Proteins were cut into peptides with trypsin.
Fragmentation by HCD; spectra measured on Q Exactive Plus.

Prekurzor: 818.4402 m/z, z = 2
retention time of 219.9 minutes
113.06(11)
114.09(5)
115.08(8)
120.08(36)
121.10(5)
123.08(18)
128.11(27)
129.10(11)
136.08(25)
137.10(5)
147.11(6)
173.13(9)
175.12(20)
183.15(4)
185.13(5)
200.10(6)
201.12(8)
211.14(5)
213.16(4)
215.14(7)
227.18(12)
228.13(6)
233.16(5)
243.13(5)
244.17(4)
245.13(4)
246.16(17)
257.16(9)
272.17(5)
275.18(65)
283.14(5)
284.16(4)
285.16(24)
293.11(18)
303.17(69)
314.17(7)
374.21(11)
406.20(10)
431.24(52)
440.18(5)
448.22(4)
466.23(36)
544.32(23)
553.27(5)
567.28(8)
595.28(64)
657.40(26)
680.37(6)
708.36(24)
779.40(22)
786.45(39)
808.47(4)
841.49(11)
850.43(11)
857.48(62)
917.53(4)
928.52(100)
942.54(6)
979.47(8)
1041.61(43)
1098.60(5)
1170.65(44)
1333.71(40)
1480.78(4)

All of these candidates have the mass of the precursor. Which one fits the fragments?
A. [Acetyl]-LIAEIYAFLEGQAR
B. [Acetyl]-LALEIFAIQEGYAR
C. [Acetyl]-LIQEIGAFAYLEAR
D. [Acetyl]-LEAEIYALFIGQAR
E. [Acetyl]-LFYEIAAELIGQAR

E
Totals of matched b and y ions: 5 for A, 7 for B, 3 for C, 6 for D and 20 for E.

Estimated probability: 85%
Explained peaks:
- 175.12: y1+
- 246.16: y2+
- 374.21: y3+
- 431.24: y4+
- 544.32: y5+
- 657.40: y6+
- 786.45: y7+
- 857.48: y8+
- 928.52: y9+
- 1041.61: y10+
- 1170.65: y11+
- 1333.71: y12+
- 1480.78: y13+
- 303.17: b2+
- 466.23: b3+
- 595.28: b4+
- 708.36: b5+
- 779.40: b6+
- 850.43: b7+
- 979.47: b8+
- 285.16: b2-H2O+
- 448.22: b3-H2O+
- 128.11: a1+
- 275.18: a2+
- 567.28: a4+
- 680.37: a5+
- 185.13: internal IA
- 200.10: internal QA
- 215.14: internal EI-CO
- 227.18: internal LI
- 243.13: internal EI
- 293.11: internal YE
- 314.17: internal EIA
- 406.20: internal YEI
- 440.18: internal FYE
- 553.27: internal FYEI
- 120.08: immonium F
- 136.08: immonium Y